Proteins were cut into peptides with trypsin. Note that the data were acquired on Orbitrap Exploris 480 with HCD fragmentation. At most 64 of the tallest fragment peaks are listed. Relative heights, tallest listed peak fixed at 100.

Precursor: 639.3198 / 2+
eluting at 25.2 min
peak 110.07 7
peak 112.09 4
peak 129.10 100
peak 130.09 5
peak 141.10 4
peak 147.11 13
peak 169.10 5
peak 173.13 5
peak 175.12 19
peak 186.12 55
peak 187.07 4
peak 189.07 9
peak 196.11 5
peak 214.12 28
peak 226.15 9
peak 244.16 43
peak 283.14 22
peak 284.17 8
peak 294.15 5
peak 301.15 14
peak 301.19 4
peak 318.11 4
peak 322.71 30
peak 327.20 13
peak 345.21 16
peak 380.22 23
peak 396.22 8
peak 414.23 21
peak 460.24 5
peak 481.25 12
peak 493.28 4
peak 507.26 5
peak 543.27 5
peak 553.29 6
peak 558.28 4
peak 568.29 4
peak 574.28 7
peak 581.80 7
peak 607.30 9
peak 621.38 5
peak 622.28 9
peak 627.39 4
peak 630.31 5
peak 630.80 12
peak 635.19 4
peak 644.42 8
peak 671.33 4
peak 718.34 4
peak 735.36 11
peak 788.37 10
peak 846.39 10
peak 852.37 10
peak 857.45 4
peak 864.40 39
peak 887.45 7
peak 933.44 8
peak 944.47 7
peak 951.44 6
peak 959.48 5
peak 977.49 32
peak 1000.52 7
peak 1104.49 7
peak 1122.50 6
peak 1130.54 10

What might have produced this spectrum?
* DGKIEQFDTPK 0.99

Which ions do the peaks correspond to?
147.11 y1; 244.16 y2; 345.21 y3; 460.24 y4; 607.30 y5; 735.36 y6; 864.40 y7; 977.49 y8; 553.29 y9++; 581.80 y10++; 301.15 b3; 414.23 b4; 543.27 b5; 671.33 b6; 129.10 y1-H2O; 130.09 y1-NH3; 226.15 y2-H2O; 327.20 y3-H2O; 718.34 y6-NH3; 846.39 y7-H2O; 959.48 y8-H2O; 283.14 b3-H2O; 396.22 b4-H2O; 630.31 precursor-H2O++; 630.80 precursor-NH3++; 186.12 internal GK

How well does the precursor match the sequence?
Theoretical m/z 639.3222; mass error -3.8 ppm.

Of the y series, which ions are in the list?
y1, y2, y3, y4, y5, y6, y7, y8, y9 and y10.